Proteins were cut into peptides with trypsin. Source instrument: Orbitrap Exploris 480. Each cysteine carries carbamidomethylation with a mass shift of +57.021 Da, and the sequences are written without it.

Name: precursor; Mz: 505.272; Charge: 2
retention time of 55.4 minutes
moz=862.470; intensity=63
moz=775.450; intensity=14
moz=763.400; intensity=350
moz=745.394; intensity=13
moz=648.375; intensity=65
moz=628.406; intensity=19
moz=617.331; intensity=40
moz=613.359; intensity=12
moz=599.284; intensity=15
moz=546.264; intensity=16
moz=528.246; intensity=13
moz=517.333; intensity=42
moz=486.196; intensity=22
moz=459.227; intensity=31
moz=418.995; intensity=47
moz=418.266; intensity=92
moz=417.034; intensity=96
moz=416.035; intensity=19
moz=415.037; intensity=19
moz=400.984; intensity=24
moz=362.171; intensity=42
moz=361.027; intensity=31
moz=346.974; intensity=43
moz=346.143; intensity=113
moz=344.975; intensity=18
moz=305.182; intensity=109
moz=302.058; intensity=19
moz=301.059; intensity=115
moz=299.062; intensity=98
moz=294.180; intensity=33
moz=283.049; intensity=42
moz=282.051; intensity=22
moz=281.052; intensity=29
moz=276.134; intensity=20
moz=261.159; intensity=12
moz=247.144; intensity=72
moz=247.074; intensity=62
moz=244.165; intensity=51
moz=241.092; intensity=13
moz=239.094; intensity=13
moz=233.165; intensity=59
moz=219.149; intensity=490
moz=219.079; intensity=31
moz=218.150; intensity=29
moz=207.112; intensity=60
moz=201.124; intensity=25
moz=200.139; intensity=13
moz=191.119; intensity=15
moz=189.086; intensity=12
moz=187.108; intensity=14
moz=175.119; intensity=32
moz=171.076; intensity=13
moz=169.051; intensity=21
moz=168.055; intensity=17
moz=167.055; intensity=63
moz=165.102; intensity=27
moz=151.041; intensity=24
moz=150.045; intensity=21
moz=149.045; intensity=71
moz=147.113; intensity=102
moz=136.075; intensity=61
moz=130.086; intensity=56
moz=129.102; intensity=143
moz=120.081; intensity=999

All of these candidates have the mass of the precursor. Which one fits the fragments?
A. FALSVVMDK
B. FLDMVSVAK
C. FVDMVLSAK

C

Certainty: confident, 99%
Peak identities:
y1: 147.113
y2: 218.150
y3: 305.182
y4: 418.266
y5: 517.333
y6: 648.375
y7: 763.400
y8: 862.470
b2: 247.144
b3: 362.171
y1-H2O: 129.102
y1-NH3: 130.086
y2-H2O: 200.139
y2-NH3: 201.124
y7-H2O: 745.394
a2: 219.149
DM-CO internal: 219.079
DM internal: 247.074
VDM internal: 346.143
DMVL internal: 459.227
immonium F: 120.081